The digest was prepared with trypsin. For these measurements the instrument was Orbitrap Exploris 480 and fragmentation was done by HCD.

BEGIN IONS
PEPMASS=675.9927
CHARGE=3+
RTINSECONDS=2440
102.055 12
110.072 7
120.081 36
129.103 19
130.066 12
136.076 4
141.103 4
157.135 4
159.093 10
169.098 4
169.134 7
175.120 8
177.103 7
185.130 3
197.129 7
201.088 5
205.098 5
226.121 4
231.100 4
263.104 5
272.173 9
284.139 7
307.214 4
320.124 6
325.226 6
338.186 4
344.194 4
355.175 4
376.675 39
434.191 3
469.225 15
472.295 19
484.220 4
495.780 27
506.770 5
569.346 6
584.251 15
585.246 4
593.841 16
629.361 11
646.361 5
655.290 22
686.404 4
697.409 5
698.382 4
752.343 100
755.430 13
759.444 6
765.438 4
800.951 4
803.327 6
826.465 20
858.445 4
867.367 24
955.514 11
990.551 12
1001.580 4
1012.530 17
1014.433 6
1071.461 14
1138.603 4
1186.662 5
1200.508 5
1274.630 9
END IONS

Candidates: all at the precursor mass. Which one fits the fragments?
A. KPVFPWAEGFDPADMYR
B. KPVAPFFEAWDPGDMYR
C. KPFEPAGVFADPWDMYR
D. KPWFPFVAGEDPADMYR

Candidate A.

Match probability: 99%
Peak labels: E immonium = 102.055, F immonium = 120.081, Y immonium = 136.076, internal-PA-CO = 141.103, W immonium = 159.093, internal-PA = 169.098, internal-PV-CO = 169.134, y1 = 175.120, internal-GF-CO = 177.103, internal-PV = 197.129, internal-AE = 201.088, internal-GF = 205.098, internal-FD = 263.104, internal-PW = 284.139, b3-H2O = 307.214, internal-GFD = 320.124, b3 = 325.226, y2 = 338.186, internal-PWA = 355.175, y6++ = 376.675, y7++ = 434.191, y3 = 469.225, b4 = 472.295, internal-PWAE = 484.220, b9++ = 506.770, b5 = 569.346, y4 = 584.251, y5 = 655.290, y6 = 752.343, b6 = 755.430, b7 = 826.465, y7 = 867.367, b8 = 955.514, b9 = 1012.530, y8 = 1014.433, y9 = 1071.461, y10 = 1200.508, b11 = 1274.630